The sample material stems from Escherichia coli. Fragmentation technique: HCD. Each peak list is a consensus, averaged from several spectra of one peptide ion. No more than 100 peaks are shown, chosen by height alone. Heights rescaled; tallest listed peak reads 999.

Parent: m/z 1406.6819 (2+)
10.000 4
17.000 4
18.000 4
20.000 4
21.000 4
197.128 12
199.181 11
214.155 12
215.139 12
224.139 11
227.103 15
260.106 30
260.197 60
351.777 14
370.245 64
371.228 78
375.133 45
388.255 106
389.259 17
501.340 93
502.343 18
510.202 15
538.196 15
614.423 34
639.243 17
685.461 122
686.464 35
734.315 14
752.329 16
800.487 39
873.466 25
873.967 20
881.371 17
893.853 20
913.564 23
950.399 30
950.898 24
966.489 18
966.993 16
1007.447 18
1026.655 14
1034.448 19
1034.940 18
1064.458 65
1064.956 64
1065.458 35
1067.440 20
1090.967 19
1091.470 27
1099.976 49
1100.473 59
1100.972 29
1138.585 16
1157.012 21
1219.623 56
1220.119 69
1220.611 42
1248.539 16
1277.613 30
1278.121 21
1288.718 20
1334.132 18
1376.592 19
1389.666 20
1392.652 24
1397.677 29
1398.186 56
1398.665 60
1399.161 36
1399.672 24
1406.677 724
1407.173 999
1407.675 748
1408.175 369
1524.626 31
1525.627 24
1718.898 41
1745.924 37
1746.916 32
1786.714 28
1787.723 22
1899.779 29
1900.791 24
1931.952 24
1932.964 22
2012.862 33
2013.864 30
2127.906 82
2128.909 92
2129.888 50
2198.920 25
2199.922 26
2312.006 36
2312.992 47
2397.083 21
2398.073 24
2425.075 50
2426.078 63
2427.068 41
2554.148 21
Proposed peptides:
1. MQDYTLEADEGRDMMLLDALIQLK - 0.99
Mods: none
Calculated mass: 2811.3493 Da
Bond coverage: 16 of 23
Protein: Succinate dehydrogenase iron-sulfur subunit (sdhB, P07014)
Species: Escherichia coli
Order taken from the database: M1-Q2, A8-D9, E10-D13, L23-K24
Interpreted peaks:
260.197	y2
388.255	y3
501.340	y4
614.423	y5
685.461	y6
800.487	y7
913.564	y8
1026.655	y9
1288.718	y11
1745.924	y15
873.466	y15++
966.489	y17++
1219.623	y21++
260.106	b2
375.133	b3
538.196	b4
639.243	b5
752.329	b6
881.371	b7
1067.440	b9
1524.626	b13
1786.714	b15
893.853	b15++
1899.779	b16
950.399	b16++
2012.862	b17
2127.906	b18
1064.458	b18++
2198.920	b19
1099.976	b19++
2312.006	b20
2425.075	b21
370.245	y3-H2O
371.228	y3-NH3
734.315	b6-H2O
1090.967	b19-H2O++
510.202	a4
2397.083	a21
1397.677	p-H2O++
1398.186	p-NH3++
1406.677	p++
197.128	int TL-H2O
215.139	int TL
389.259	y3 iso1
502.343	y4 iso1
686.464	y6 iso1
873.967	y15++ iso1
950.898	b16++ iso1
966.993	y17++ iso1
1064.956	b18++ iso1
1065.458	b18++ iso2
1091.470	b19-H2O++ iso1
1100.473	b19++ iso1
1100.972	b19++ iso2
1220.119	y21++ iso1
1220.611	y21++ iso2
1398.665	p-NH3++ iso1
1399.161	p-NH3++ iso2
1399.672	p-NH3++ iso3
1407.173	p++ iso1
1407.675	p++ iso2
1408.175	p++ iso3
1525.627	b13 iso1
1746.916	y15 iso1
1787.723	b15 iso1
1900.791	b16 iso1
2013.864	b17 iso1
2128.909	b18 iso1
2129.888	b18 iso2
2199.922	b19 iso1
2312.992	b20 iso1
2398.073	a21 iso1
2426.078	b21 iso1
2427.068	b21 iso2